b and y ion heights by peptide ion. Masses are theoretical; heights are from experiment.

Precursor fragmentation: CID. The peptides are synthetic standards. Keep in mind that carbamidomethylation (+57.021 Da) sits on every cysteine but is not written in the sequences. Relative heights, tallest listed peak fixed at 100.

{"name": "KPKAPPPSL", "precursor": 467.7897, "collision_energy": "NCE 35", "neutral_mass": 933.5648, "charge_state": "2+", "msms": {"806.477": [51, "y8"],"803.477": [7, "b8"],"716.445": [2, "b7"],"709.424": [12, "y7"],"619.393": [27, "b6"],"581.329": [12, "y6"],"522.340": [7, "b5"],"510.292": [55, "y5"],"425.287": [27, "b4"],"413.239": [17, "y4"],"403.742": [17, "y8²⁺"],"402.242": [100, "b8²⁺"],"358.726": [67, "b7²⁺"],"355.216": [1, "y7²⁺"],"354.250": [16, "b3"],"316.187": [28, "y3"],"310.200": [17, "b6²⁺"],"261.674": [1, "b5²⁺"],"226.155": [17, "b2"],"219.134": [2, "y2"],"132.102": [1, "y1"]}}

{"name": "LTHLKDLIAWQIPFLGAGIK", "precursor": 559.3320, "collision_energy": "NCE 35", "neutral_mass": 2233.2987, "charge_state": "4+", "msms": {"1432.831": [1, "b12"],"1319.747": [1, "b11"],"1229.704": [1, "y11"],"1191.688": [1, "b10"],"1044.604": [1, "b19²⁺"],"1043.625": [1, "y10"],"1005.609": [1, "b9"],"988.062": [1, "b18²⁺"],"959.551": [1, "b17²⁺"],"934.572": [2, "b8"],"924.033": [1, "b16²⁺"],"915.566": [1, "y9"],"895.522": [1, "b15²⁺"],"885.519": [1, "y16²⁺"],"838.980": [11, "b14²⁺"],"821.488": [1, "b7"],"821.472": [1, "y15²⁺"],"802.482": [72, "y8"],"765.446": [2, "b13²⁺"],"716.919": [75, "b12²⁺"],"708.404": [3, "b6"],"707.745": [2, "y19³⁺"],"707.416": [2, "y13²⁺"],"705.429": [5, "y7"],"696.738": [1, "b19³⁺"],"660.377": [76, "b11²⁺"],"659.044": [1, "b18³⁺"],"650.874": [1, "y12²⁺"],"628.377": [1, "y17³⁺"],"616.357": [2, "b16³⁺"],"615.356": [1, "y11²⁺"],"597.350": [7, "b15³⁺"],"596.348": [5, "b10²⁺"],"593.377": [1, "b5"],"559.656": [1, "b14³⁺"],"522.316": [1, "y10²⁺"],"503.308": [2, "b9²⁺"],"478.282": [11, "b12³⁺"],"467.790": [2, "b8²⁺"],"465.282": [1, "b4"],"458.287": [2, "y9²⁺"],"445.277": [10, "y5"],"411.248": [1, "b7²⁺"],"401.745": [100, "y8²⁺"],"397.901": [1, "b10³⁺"],"388.255": [1, "y4"],"353.218": [1, "y7²⁺"],"352.198": [1, "b3"],"317.218": [1, "y3"],"312.196": [1, "b8³⁺"],"297.192": [1, "b5²⁺"],"279.684": [1, "y6²⁺"],"274.501": [1, "b7³⁺"],"260.197": [1, "y2"],"233.145": [1, "b4²⁺"],"223.142": [1, "y5²⁺"],"215.139": [1, "b2"],"198.464": [1, "b5³⁺"],"176.603": [1, "b3²⁺"],"159.113": [1, "y3²⁺"]}}

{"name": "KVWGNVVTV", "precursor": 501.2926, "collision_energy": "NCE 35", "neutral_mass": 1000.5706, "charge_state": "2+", "msms": {"884.499": [31, "b8"],"873.483": [1, "y8"],"783.451": [100, "b7"],"774.414": [9, "y7"],"684.383": [22, "b6"],"588.335": [6, "y6"],"585.314": [7, "b5"],"531.314": [1, "y5"],"471.271": [3, "b4"],"442.753": [65, "b8²⁺"],"417.271": [6, "y4"],"414.250": [7, "b3"],"392.229": [5, "b7²⁺"],"342.695": [1, "b6²⁺"],"318.202": [9, "y3"],"236.139": [1, "b4²⁺"],"228.171": [4, "b2"],"219.134": [54, "y2"]}}

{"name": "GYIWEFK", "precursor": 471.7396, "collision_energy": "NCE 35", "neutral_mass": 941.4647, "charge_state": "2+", "msms": {"885.451": [1, "y6"],"796.366": [7, "b6"],"722.387": [100, "y5"],"649.298": [7, "b5"],"609.303": [90, "y4"],"520.255": [5, "b4"],"443.229": [4, "y6²⁺"],"423.224": [9, "y3"],"361.697": [34, "y5²⁺"],"334.176": [29, "b3"],"305.155": [1, "y4²⁺"],"294.181": [9, "y2"],"221.092": [33, "b2"],"147.113": [1, "y1"]}}

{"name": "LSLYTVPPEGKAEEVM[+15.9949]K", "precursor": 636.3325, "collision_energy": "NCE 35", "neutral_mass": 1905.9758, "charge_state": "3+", "msms": {"1385.731": [1, "b13"],"1329.672": [1, "y12"],"1230.604": [1, "y11"],"1185.651": [1, "b11"],"1133.551": [1, "y10"],"1057.556": [1, "b10"],"1036.498": [1, "y9"],"1000.535": [2, "b9"],"907.455": [2, "y8"],"897.453": [15, "y16²⁺"],"871.492": [1, "b8"],"853.937": [50, "y15²⁺"],"850.434": [1, "y7"],"807.425": [1, "b15²⁺"],"797.395": [87, "y14²⁺"],"774.440": [1, "b7"],"757.891": [1, "b14²⁺"],"722.339": [2, "y6"],"715.863": [100, "y13²⁺"],"677.387": [11, "b6"],"665.340": [41, "y12²⁺"],"651.302": [1, "y5"],"628.848": [2, "b12²⁺"],"615.805": [71, "y11²⁺"],"593.329": [7, "b11²⁺"],"578.318": [5, "b5"],"567.279": [3, "y10²⁺"],"522.259": [2, "y4"],"477.271": [8, "b4"],"454.231": [8, "y8²⁺"],"393.217": [1, "y3"],"361.673": [1, "y6²⁺"],"326.155": [1, "y5²⁺"],"314.207": [3, "b3"],"294.148": [1, "y2"],"201.123": [3, "b2"],"197.112": [1, "y3²⁺"]}}

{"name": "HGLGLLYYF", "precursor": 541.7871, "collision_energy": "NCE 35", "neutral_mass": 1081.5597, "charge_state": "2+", "msms": {"917.488": [74, "b8"],"888.487": [1, "y7"],"775.403": [1, "y6"],"754.425": [100, "b7"],"718.381": [1, "y5"],"605.297": [10, "y4"],"591.361": [29, "b6"],"492.213": [23, "y3"],"478.277": [11, "b5"],"459.248": [54, "b8²⁺"],"377.716": [11, "b7²⁺"],"365.193": [1, "b4"],"329.150": [65, "y2"],"308.172": [1, "b3"],"296.184": [1, "b6²⁺"],"195.088": [1, "b2"],"166.086": [19, "y1"]}}

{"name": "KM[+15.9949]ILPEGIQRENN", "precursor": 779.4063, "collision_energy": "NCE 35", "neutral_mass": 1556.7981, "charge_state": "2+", "msms": {"1429.710": [6, "y12"],"1425.752": [1, "b12"],"1311.709": [3, "b11"],"1282.675": [11, "y11"],"1182.666": [4, "b10"],"1169.591": [21, "y10"],"1056.507": [100, "y9"],"1026.565": [5, "b9"],"959.454": [6, "y8"],"898.507": [12, "b8"],"830.411": [27, "y7"],"785.423": [3, "b7"],"773.390": [2, "y6"],"728.401": [21, "b6"],"715.359": [21, "y12²⁺"],"713.380": [72, "b12²⁺"],"660.306": [13, "y5"],"656.358": [21, "b11²⁺"],"599.359": [7, "b5"],"585.299": [11, "y10²⁺"],"532.247": [10, "y4"],"502.306": [26, "b4"],"480.231": [3, "y8²⁺"],"393.215": [2, "b7²⁺"],"389.222": [8, "b3"],"387.199": [3, "y6²⁺"],"376.146": [4, "y3"],"276.138": [4, "b2"],"247.104": [2, "y2"]}}

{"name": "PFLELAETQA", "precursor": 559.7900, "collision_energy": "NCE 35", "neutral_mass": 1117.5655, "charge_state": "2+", "msms": {"1029.525": [2, "b9"],"1021.520": [1, "y9"],"901.467": [10, "b8"],"874.452": [1, "y8"],"800.419": [59, "b7"],"761.368": [5, "y7"],"671.376": [100, "b6"],"632.325": [8, "y6"],"600.339": [32, "b5"],"519.241": [21, "y5"],"487.255": [28, "b4"],"448.204": [53, "y4"],"358.213": [11, "b3"],"319.161": [21, "y3"],"245.128": [2, "b2"],"218.114": [5, "y2"]}}

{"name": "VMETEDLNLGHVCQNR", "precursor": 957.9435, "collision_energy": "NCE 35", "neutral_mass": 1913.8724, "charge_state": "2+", "msms": {"1815.811": [1, "y15"],"1740.768": [6, "b15"],"1684.771": [3, "y14"],"1626.725": [5, "b14"],"1555.728": [5, "y13"],"1498.667": [7, "b13"],"1454.681": [5, "y12"],"1338.636": [39, "b12"],"1325.638": [20, "y11"],"1239.567": [29, "b11"],"1210.611": [43, "y10"],"1102.509": [4, "b10"],"1097.527": [45, "y9"],"1045.487": [16, "b9"],"983.484": [40, "y8"],"932.403": [8, "b8"],"908.409": [8, "y15²⁺"],"870.400": [100, "y7"],"842.889": [19, "y14²⁺"],"818.360": [5, "b7"],"813.378": [34, "y6"],"778.368": [21, "y13²⁺"],"727.844": [2, "y12²⁺"],"705.276": [9, "b6"],"676.320": [33, "y5"],"663.323": [6, "y11²⁺"],"620.287": [1, "b11²⁺"],"605.809": [8, "y10²⁺"],"590.249": [3, "b5"],"577.251": [47, "y4"],"549.267": [1, "y9²⁺"],"492.246": [2, "y8²⁺"],"461.206": [1, "b4"],"417.220": [7, "y3"],"360.159": [2, "b3"],"289.162": [1, "y2"]}}

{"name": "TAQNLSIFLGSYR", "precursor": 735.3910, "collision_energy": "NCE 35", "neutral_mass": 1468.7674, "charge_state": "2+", "msms": {"1297.690": [2, "y11"],"1295.663": [1, "b12"],"1169.631": [17, "y10"],"1132.600": [5, "b11"],"1055.588": [14, "y9"],"1045.568": [11, "b10"],"988.546": [25, "b9"],"942.504": [100, "y8"],"875.462": [11, "b8"],"855.472": [33, "y7"],"742.388": [73, "y6"],"728.394": [4, "b7"],"684.867": [3, "y12²⁺"],"649.349": [36, "y11²⁺"],"615.310": [8, "b6"],"595.320": [30, "y5"],"585.319": [1, "y10²⁺"],"528.298": [32, "y9²⁺"],"528.278": [32, "b5"],"482.236": [67, "y4"],"428.240": [1, "y7²⁺"],"425.214": [21, "y3"],"415.194": [4, "b4"],"338.182": [7, "y2"],"301.151": [3, "b3"]}}

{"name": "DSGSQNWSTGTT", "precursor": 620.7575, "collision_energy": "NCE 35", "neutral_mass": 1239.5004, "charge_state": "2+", "msms": {"1125.481": [1, "y11"],"1121.449": [16, "b11"],"1038.449": [4, "y10"],"1020.402": [10, "b10"],"981.427": [1, "y9"],"963.380": [17, "b9"],"894.395": [10, "y8"],"862.333": [30, "b8"],"775.301": [100, "b7"],"766.337": [28, "y7"],"652.294": [31, "y6"],"589.221": [72, "b6"],"475.178": [23, "b5"],"466.214": [72, "y5"],"379.182": [13, "y4"],"347.120": [11, "b4"],"278.135": [5, "y3"],"260.088": [8, "b3"],"221.113": [3, "y2"],"203.066": [5, "b2"]}}

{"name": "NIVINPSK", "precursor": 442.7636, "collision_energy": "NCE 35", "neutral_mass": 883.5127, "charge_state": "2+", "msms": {"770.477": [1, "y7"],"738.414": [1, "b7"],"657.393": [100, "y6"],"651.382": [1, "b6"],"558.325": [28, "y5"],"554.330": [1, "b5"],"445.241": [1, "y4"],"385.742": [1, "y7²⁺"],"331.198": [2, "y3"],"329.200": [1, "y6²⁺"],"327.203": [19, "b3"],"279.666": [1, "y5²⁺"],"234.145": [1, "y2"],"228.134": [34, "b2"],"223.124": [1, "y4²⁺"],"147.113": [1, "y1"]}}

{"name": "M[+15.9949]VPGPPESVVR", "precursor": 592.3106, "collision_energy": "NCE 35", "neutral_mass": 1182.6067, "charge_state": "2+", "msms": {"1036.579": [1, "y10"],"1009.502": [1, "b10"],"937.510": [75, "y9"],"910.434": [1, "b9"],"840.457": [2, "y8"],"811.365": [1, "b8"],"783.436": [5, "y7"],"724.333": [1, "b7"],"686.383": [1, "y6"],"518.793": [1, "y10²⁺"],"498.238": [1, "b5"],"469.259": [100, "y9²⁺"],"460.288": [2, "y4"],"420.732": [1, "y8²⁺"],"401.185": [2, "b4"],"392.222": [5, "y7²⁺"],"373.256": [1, "y3"],"344.164": [1, "b3"],"295.169": [1, "y5²⁺"],"274.187": [1, "y2"],"247.111": [14, "b2"],"175.119": [1, "y1"]}}